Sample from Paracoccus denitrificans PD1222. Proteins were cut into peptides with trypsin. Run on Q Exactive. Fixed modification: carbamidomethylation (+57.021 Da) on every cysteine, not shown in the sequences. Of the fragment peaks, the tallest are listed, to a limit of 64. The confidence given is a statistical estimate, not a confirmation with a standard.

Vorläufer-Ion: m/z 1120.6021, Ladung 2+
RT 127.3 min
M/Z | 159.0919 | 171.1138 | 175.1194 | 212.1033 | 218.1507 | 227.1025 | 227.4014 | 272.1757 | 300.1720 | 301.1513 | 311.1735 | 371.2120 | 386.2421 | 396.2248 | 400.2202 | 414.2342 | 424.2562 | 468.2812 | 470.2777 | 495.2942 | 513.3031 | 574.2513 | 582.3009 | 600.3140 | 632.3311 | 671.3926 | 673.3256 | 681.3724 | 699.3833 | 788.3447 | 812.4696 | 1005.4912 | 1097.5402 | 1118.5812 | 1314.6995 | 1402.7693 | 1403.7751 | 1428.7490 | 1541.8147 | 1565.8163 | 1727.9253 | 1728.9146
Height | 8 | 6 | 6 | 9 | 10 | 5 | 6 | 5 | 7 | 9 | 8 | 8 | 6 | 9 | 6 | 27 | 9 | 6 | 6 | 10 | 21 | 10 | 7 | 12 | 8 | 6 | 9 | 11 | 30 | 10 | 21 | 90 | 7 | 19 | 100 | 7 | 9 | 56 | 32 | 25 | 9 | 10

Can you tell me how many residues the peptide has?
21 residues.

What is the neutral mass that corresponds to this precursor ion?
Take the m/z, subtract 1.00728, multiply what remains by 2, and you get 2239.190 Da.

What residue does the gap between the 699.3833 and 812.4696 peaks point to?
The gap is 113.0863, which matches leucine or isoleucine (L/I), residue mass 113.0841.

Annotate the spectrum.
218.1507 y2 +AK | 632.3311 y6 | 1005.4912 y9 +PEF | 1118.5812 y10 +L | 1314.6995 y12 +PV | 1428.7490 y13 +N | 1541.8147 y14 +I | 1727.9253 y15 +W | 171.1138 b2 +VA | 400.2202 b5 +GTA | 513.3031 b6 +L | 699.3833 b7 +W | 812.4696 b8 +I | 414.2342 y4-18 | 600.3140 y11-18^2 | 311.1735 b4-18 | 495.2942 b6-18 | 681.3724 b7-18 | 671.3926 a7 | 212.1033 internal-NP | 227.1025 internal-PE | 272.1757 internal-LW-28 | 300.1720 internal-LW | 301.1513 internal-AGTA | 371.2120 internal-ALW | 424.2562 internal-INPV | 574.2513 internal-PEFAE | 673.3256 internal-PEFAEV | 159.0919 immonium W | 1728.9146 y15 iso1

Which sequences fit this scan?
VAGTALWINPVLPEFAEVDAK [0.99]